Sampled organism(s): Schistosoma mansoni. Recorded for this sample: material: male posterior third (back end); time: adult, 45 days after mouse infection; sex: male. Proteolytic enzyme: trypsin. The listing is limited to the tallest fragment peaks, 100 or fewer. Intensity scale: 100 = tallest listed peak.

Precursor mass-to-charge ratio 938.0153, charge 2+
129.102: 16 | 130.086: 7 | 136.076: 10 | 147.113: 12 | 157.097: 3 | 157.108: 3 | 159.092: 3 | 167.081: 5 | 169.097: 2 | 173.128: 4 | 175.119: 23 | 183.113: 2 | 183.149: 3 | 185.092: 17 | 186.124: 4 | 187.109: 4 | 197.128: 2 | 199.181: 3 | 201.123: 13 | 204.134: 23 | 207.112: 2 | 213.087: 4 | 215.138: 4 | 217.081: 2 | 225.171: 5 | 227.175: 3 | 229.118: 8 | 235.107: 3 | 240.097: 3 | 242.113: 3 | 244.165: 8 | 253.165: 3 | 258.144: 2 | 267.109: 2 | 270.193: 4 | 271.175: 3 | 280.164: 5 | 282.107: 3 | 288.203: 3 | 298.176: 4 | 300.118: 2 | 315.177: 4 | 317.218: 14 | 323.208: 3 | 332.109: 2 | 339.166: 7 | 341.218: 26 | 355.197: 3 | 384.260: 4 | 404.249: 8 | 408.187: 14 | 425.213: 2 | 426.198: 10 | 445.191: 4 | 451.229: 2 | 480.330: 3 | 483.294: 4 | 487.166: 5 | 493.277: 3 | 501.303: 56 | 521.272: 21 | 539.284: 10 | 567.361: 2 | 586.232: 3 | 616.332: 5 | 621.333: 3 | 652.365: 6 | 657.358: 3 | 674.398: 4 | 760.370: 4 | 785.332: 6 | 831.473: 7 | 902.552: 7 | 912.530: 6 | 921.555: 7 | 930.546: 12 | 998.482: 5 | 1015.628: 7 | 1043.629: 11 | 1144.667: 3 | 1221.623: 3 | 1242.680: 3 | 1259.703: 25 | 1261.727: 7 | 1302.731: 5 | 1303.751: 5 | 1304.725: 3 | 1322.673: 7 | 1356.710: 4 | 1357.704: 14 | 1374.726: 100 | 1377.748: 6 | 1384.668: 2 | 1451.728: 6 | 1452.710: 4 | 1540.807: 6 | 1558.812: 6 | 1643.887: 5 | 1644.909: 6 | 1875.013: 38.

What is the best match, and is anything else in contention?
RIPISYTVLTDDPSLGK (prob. 99%)

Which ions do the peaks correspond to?
129.102  y1-H2O
130.086  y1-NH3
136.076  immonium Y
147.113  y1
157.097  int(PS-CO)
167.081  int(PS-H2O)
173.128  int(IS-CO)
183.113  int(IS-H2O)
185.092  int(PS)
186.124  y2-H2O
187.109  y2-NH3
197.128  int(LT-H2O)
201.123  int(IS)
204.134  y2
213.087  int(DP)
215.138  int(LT)
217.081  int(TD)
253.165  b2-NH3
258.144  int(SLG)
270.193  b2
280.164  int(PIS-H2O)
282.107  int(DPS-H2O)
298.176  int(PIS)
300.118  int(DPS)
317.218  y3
332.109  int(TDD)
355.197  int(PSLG)
404.249  y4
445.191  int(LTDD)
480.330  b4
483.294  y5-H2O
501.303  y5
567.361  b5
616.332  y6
831.473  b7
902.552  a8
912.530  b8-H2O
930.546  b8
1015.628  a9
1043.629  b9
1144.667  b10
1242.680  b11-NH3
1259.703  b11
1356.710  b12-H2O
1357.704  b12-NH3
1374.726  b12
1540.807  b14-H2O
1558.812  b14
1875.013  parent

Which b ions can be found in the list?
b2, b4, b5, b7, b8, b9, b10, b11, b12 and b14.

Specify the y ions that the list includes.
y1, y2, y3, y4, y5 and y6.

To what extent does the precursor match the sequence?
m/z calculated: 938.0147. Resulting error: +0.6 ppm.